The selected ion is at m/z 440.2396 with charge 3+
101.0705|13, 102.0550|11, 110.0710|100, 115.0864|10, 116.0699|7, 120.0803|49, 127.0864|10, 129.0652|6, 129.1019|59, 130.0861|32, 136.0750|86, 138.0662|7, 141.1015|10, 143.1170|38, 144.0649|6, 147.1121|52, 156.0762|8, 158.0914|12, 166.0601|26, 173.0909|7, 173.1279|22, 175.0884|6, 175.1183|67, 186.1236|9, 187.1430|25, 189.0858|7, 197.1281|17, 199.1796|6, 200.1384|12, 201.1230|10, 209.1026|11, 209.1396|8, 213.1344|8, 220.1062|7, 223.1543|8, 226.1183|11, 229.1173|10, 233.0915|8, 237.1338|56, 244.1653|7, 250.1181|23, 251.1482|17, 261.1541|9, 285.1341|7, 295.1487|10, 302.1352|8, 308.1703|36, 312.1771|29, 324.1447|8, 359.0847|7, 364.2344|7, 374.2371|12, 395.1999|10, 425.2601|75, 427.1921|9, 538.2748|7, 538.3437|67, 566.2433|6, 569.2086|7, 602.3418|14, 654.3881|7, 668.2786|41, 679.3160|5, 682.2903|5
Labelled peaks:
y1: 175.1183
y2: 312.1771
y3: 425.2601
y3++: 213.1344
y4: 538.3437
b2: 237.1338
b3: 308.1703
b4++: 220.1062
b6: 668.2786
y1-NH3: 158.0914
y2-NH3: 295.1487
a2: 209.1396
internal-ILH: 364.2344
imm. H: 110.0710
Candidate: VHAMNDIILHR (prob. 0.99)
Mods: none; Theoretical neutral mass: 1317.6976 Da; Precursor error: -0.5 ppm; Backbone bonds with an ion: 8 of 10; Protein match: NADH kinase (DASC09_050000, A0AAV5QRY6); Position in protein: 317-327; Residues the ladder does not order: V1-H2, N5-D6

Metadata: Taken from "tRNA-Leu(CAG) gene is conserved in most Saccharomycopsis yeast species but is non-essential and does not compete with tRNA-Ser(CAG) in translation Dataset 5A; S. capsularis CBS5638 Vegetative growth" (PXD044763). Sample: Saccharomycopsis capsularis. Recorded for this sample: strain: CBS5638; material: cells; time: 3 days (vegetative growth); medium: YPD agar. enzyme=trypsin. Which instrument? Q Exactive. Multiply charged fragments may be listed at their singly charged m/z, since the data were charge-deconvoluted.